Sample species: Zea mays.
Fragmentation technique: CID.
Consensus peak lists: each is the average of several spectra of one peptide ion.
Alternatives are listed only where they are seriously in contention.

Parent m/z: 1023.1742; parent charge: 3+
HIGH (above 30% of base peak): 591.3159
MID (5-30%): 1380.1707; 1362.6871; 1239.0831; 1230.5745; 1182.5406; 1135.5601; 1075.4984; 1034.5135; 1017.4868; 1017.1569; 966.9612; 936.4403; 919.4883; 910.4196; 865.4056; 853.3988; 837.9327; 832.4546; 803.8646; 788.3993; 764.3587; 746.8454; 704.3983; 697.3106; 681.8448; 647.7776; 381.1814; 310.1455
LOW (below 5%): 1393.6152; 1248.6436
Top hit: HAGDLGNVTAGEDGVVNVNITDSQIPLAGPH [secure]
Calculated mass: 3066.5007 Da
Source protein: Superoxide dismutase [Cu-Zn] 2 (SODCC.1, P11428)
Location: 78-108
Taxon: Zea mays
Residues whose order the peaks leave open: H1-V8, G11-G14, P26-L27, G29-H31
Identified fragments: y3 = 310.1455; y4 = 381.1814; y6 = 591.3159; b14++ = 647.7776; y13++ = 681.8448; b15++ = 697.3106; y7 = 704.3983; b16++ = 746.8454; b8 = 764.3587; y15++ = 788.3993; b17++ = 803.8646; y8 = 832.4546; y16++ = 837.9327; b18++ = 853.3988; b9 = 865.4056; b19++ = 910.4196; y9 = 919.4883; b10 = 936.4403; b20++ = 966.9612; precursor-H2O+++ = 1017.1569; b21++ = 1017.4868; y10 = 1034.5135; y11 = 1135.5601; b24++ = 1182.5406; b25-NH3++ = 1230.5745; b25++ = 1239.0831; y12 = 1248.6436; y13 = 1362.6871; b15 = 1393.6152